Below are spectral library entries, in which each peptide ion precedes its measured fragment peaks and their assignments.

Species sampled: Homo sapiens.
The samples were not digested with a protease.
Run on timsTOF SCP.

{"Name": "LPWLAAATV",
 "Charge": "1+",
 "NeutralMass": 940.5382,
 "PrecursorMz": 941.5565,
 "mz": [256.138, 257.160, 284.140, 299.134, 300.177, 315.167, 369.238, 371.214, 396.225, 397.226, 399.230, 411.246, 414.252, 424.250, 426.217, 428.256, 440.269, 442.222, 446.293, 458.238, 465.287, 467.288, 468.261, 472.277, 482.317, 485.288, 496.263, 501.196, 510.306, 518.270, 525.307, 537.337, 539.300, 545.334, 553.352, 554.317, 555.228, 565.322, 572.048, 581.346, 607.360, 610.338, 624.393, 652.383, 678.391, 682.387, 693.365, 694.344, 695.423, 695.691, 711.388, 723.423, 753.422, 765.322, 778.471, 796.470, 807.455, 824.468, 828.470, 896.418, 906.485, 923.550, 925.436, 925.564],
 "y": [5.6, 3.6, 17.2, 3.4, 8.2, 3.3, 4.9, 5.2, 4.0, 57.5, 3.2, 6.2, 6.2, 4.9, 9.6, 6.2, 4.3, 14.8, 4.6, 4.0, 5.5, 4.0, 47.8, 11.5, 30.1, 5.2, 3.7, 3.1, 45.3, 6.2, 6.0, 10.0, 35.8, 10.5, 16.9, 4.1, 3.9, 10.6, 3.1, 73.2, 12.4, 42.7, 25.5, 56.2, 3.2, 7.1, 8.8, 4.2, 24.6, 4.3, 5.3, 100.0, 14.9, 3.6, 3.2, 10.0, 8.8, 25.7, 18.6, 6.0, 3.6, 16.3, 4.9, 7.1],
 "ann": ["", "", "int(PW)", "", "int(WL)", "int(AAAT)", "", "int(WLA)", "", "b3", "", "", "", "", "", "", "", "", "", "", "", "", "int(PWLA)", "", "a4", "", "", "", "b4", "", "", "", "int(PWLAA)", "y6", "a5", "", "", "", "", "b5", "", "int(PWLAAA)", "a6", "b6", "", "", "", "", "a7", "", "", "b7", "", "", "", "a8", "", "b8", "y8", "", "", "parent-18", "", ""]}
Confidence in the match: 99%

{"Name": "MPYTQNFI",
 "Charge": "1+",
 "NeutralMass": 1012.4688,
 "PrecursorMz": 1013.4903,
 "mz": [279.172, 344.159, 362.174, 373.157, 374.153, 390.176, 392.167, 393.206, 422.240, 445.216, 446.208, 465.214, 472.217, 475.206, 476.198, 490.231, 491.224, 493.213, 503.260, 504.249, 507.223, 507.330, 510.241, 521.277, 522.197, 541.230, 559.246, 577.243, 585.301, 587.255, 588.250, 603.262, 605.292, 621.270, 622.311, 638.324, 646.283, 654.290, 659.313, 670.384, 672.284, 673.265, 690.291, 698.384, 700.274, 706.325, 717.306, 718.290, 723.343, 734.313, 735.315, 751.342, 785.385, 837.361, 847.393, 854.388, 864.392, 865.399, 882.404, 900.385, 901.496, 968.456, 979.441, 996.464],
 "y": [8.0, 37.3, 24.9, 15.7, 12.1, 11.7, 53.3, 28.3, 17.4, 7.2, 10.6, 29.1, 7.6, 27.7, 7.6, 80.9, 23.9, 54.2, 24.3, 11.2, 16.9, 8.8, 24.4, 21.9, 11.4, 13.5, 13.0, 13.0, 22.7, 26.7, 8.0, 62.0, 49.4, 77.0, 22.5, 7.4, 8.1, 12.3, 12.4, 13.4, 8.8, 26.3, 24.2, 40.9, 11.7, 20.6, 9.6, 17.4, 9.9, 19.2, 95.1, 22.9, 16.4, 16.5, 7.2, 32.7, 17.8, 44.8, 100.0, 8.6, 9.2, 7.6, 8.2, 31.7],
 "ann": ["y2", "int(TQN)", "int(PYT)", "", "", "int(QNF)", "b3", "y3", "", "", "", "a4", "", "b4-18", "", "int(PYTQ)", "int(TQNF)", "b4", "y4-18", "y4-17", "int(YTQN)", "", "", "y4", "", "", "", "", "", "", "", "b5-18", "y5-17", "b5", "y5", "", "", "", "", "", "", "", "", "", "", "", "b6-18", "b6-17", "", "", "b6", "int(PYTQNF)", "y6", "", "", "a7", "b7-18", "y7-17", "b7", "", "", "", "", "parent-17"]}
Confidence in the match: 99%

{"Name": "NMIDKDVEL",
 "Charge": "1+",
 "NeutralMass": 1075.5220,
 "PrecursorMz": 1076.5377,
 "mz": [218.097, 229.064, 244.131, 246.093, 331.181, 343.198, 357.218, 359.170, 361.175, 370.145, 454.231, 457.174, 472.244, 474.207, 486.224, 488.215, 500.238, 552.234, 569.257, 571.301, 583.268, 585.304, 587.266, 600.313, 602.297, 603.337, 612.259, 619.318, 630.276, 645.344, 653.266, 664.284, 671.278, 682.305, 699.315, 700.308, 712.328, 717.325, 717.488, 718.352, 720.163, 730.372, 733.312, 740.396, 749.350, 759.312, 777.340, 781.374, 783.337, 788.404, 799.385, 816.394, 831.426, 832.448, 833.356, 927.440, 928.413, 945.444, 962.485, 972.477, 1058.534, 1059.517, 1078.536, 1079.648],
 "y": [2.6, 3.0, 2.3, 3.3, 3.0, 6.9, 6.3, 26.6, 4.4, 4.2, 3.6, 2.6, 12.9, 15.6, 3.1, 2.8, 3.0, 3.0, 4.4, 5.1, 5.3, 4.1, 14.0, 3.0, 18.8, 30.6, 2.5, 2.4, 3.3, 4.8, 7.0, 2.8, 17.8, 2.7, 11.2, 36.4, 2.6, 100.0, 2.3, 15.4, 2.5, 2.7, 3.8, 3.5, 9.3, 3.6, 11.7, 3.2, 2.8, 19.5, 4.8, 65.6, 12.9, 2.4, 3.6, 2.3, 6.5, 44.8, 3.4, 3.1, 5.3, 15.0, 3.6, 4.6],
 "ann": ["a2", "", "int(DK)", "b2", "a3", "int(KDV)", "int(IDK)", "b3", "", "", "", "b4-17", "int(IDKD)", "b4", "", "", "", "", "", "", "", "y5-18", "", "", "b5", "y5", "", "", "", "", "", "", "", "", "b6-18", "b6-17", "", "b6", "", "y6", "", "", "", "", "", "", "", "", "", "a7", "b7-17", "b7", "y7", "", "", "b8-18", "b8-17", "b8", "y8", "", "parent-18", "parent-17", "", ""]}
Confidence in the match: 99%

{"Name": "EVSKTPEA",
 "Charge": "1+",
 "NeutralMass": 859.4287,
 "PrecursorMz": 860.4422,
 "mz": [299.172, 315.169, 318.295, 361.082, 381.186, 383.215, 398.246, 399.185, 414.245, 417.201, 426.237, 444.249, 446.169, 455.211, 483.256, 489.227, 509.273, 515.210, 517.301, 527.281, 545.294, 548.056, 559.144, 593.110, 593.219, 596.303, 614.318, 624.334, 632.324, 632.468, 697.342, 725.387, 731.388, 740.294, 742.445, 746.425, 753.384, 757.158, 762.432, 771.384, 781.387, 799.996, 808.418, 817.395, 824.397, 826.421, 841.384, 842.431, 846.932, 847.045, 850.453, 862.335, 862.715, 864.726, 865.267, 866.447, 873.784],
 "y": [2.3, 2.6, 1.4, 2.1, 1.2, 1.5, 2.0, 3.3, 2.9, 2.8, 5.4, 15.7, 1.9, 1.3, 2.4, 1.0, 15.1, 2.1, 2.3, 21.9, 100.0, 1.4, 2.9, 2.4, 1.6, 3.5, 2.4, 1.4, 9.4, 1.9, 3.1, 2.5, 5.3, 1.8, 1.5, 6.2, 1.3, 2.2, 2.3, 9.9, 1.8, 1.2, 2.0, 1.1, 2.3, 1.9, 10.3, 38.5, 1.8, 1.1, 1.2, 7.3, 1.1, 1.5, 2.7, 1.3, 1.2],
 "ann": ["", "", "", "", "", "", "", "y4-18", "", "y4", "b4-18", "b4", "", "", "", "", "", "", "a5", "b5-18", "b5", "", "", "", "", "", "y6-18", "b6-18", "y6", "", "", "", "y7", "", "", "", "b7-18", "", "", "b7", "", "", "", "", "", "", "", "parent-18", "", "", "", "", "", "", "", "", ""]}
Confidence in the match: 98%

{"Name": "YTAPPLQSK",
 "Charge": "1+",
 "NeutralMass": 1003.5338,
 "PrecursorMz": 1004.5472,
 "mz": [299.191, 325.153, 325.226, 362.205, 427.240, 435.208, 436.256, 455.227, 462.266, 493.233, 495.306, 510.337, 525.346, 529.223, 535.355, 550.304, 552.290, 560.293, 572.338, 578.341, 582.277, 599.331, 643.341, 649.331, 663.399, 669.394, 669.769, 681.388, 685.253, 703.378, 711.354, 715.404, 722.360, 740.431, 757.325, 771.409, 774.338, 786.375, 791.356, 801.340, 831.388, 841.472, 858.434, 874.413, 876.378, 892.523, 893.428, 911.487, 912.414, 920.574, 931.493, 940.511, 944.522, 959.519, 971.438, 976.579, 978.451, 986.515, 987.557, 988.525, 992.451, 1006.540, 1029.502, 1030.609],
 "y": [2.5, 2.3, 2.8, 6.1, 3.9, 2.9, 6.9, 3.1, 3.4, 3.6, 4.2, 2.8, 2.4, 3.6, 2.5, 5.8, 6.4, 2.6, 11.9, 3.0, 2.9, 5.7, 4.7, 2.5, 3.9, 65.1, 2.6, 3.5, 2.6, 3.8, 4.3, 2.4, 2.6, 12.7, 3.2, 7.3, 2.8, 3.1, 2.7, 3.4, 2.8, 2.7, 5.6, 3.0, 2.3, 7.8, 3.3, 2.5, 2.5, 4.2, 4.5, 3.9, 2.9, 3.0, 4.4, 6.2, 3.6, 13.8, 29.2, 6.7, 3.6, 100.0, 3.6, 7.9],
 "ann": ["", "", "", "y3", "", "", "int(PPLQ)", "", "", "", "", "", "", "", "", "", "", "", "y5", "", "", "", "b6", "", "", "y6", "", "", "", "", "", "", "", "y7", "", "b7", "", "", "", "", "", "y8", "b8", "", "", "", "", "", "", "", "", "", "", "", "", "", "", "parent-18", "", "", "", "", "", ""]}
Confidence in the match: 99%